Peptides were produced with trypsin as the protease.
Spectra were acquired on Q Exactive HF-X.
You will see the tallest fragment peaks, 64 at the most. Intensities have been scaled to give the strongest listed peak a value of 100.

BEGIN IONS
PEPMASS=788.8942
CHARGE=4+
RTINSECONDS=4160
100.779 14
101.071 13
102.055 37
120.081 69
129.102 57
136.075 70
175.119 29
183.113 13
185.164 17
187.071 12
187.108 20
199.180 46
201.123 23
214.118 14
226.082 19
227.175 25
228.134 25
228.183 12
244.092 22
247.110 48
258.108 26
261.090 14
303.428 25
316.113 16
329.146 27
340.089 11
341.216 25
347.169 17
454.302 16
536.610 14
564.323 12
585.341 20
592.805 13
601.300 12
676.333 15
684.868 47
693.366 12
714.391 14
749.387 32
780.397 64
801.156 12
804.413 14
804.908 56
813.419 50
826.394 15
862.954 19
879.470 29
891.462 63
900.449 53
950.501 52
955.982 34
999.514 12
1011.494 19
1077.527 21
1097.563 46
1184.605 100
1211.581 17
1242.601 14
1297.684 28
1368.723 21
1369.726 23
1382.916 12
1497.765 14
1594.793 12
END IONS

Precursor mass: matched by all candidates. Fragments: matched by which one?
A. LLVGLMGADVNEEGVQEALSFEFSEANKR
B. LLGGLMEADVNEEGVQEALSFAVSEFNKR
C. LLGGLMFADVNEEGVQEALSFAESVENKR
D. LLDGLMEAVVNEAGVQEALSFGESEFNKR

B, that is, LLGGLMEADVNEEGVQEALSFAVSEFNKR. Counting the matched b and y ions gives 3 for A, 27 for B, 8 for C and 5 for D.

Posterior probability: 99%
Annotated peaks:
* 175.119 = y1
* 564.323 = y4
* 693.366 = y5
* 780.397 = y6
* 879.470 = y7
* 950.501 = y8
* 1097.563 = y9
* 1184.605 = y10
* 592.805 = y10++
* 1297.684 = y11
* 1368.723 = y12
* 684.868 = y12++
* 1497.765 = y13
* 749.387 = y13++
* 813.419 = y14++
* 862.954 = y15++
* 891.462 = y16++
* 955.982 = y17++
* 1077.527 = y19++
* 227.175 = b2
* 341.216 = b4
* 454.302 = b5
* 585.341 = b6
* 714.391 = b7
* 900.449 = b9
* 999.514 = b10
* 1242.601 = b12
* 676.333 = y5-NH3
* 804.413 = y14-H2O++
* 804.908 = y14-NH3++
* 1011.494 = y18-H2O++
* 1211.581 = y22-NH3++
* 199.180 = a2
* 183.113 = int LS-H2O
* 187.071 = int AD
* 187.108 = int VS
* 201.123 = int LS
* 214.118 = int VN
* 226.082 = int NE-H2O
* 228.134 = int VQ
* 244.092 = int NE
* 258.108 = int QE
* 261.090 = int ME
* 316.113 = int EAD
* 329.146 = int DVN
* 101.071 = imm Q
* 102.055 = imm E
* 120.081 = imm F
* 1369.726 = y12 13C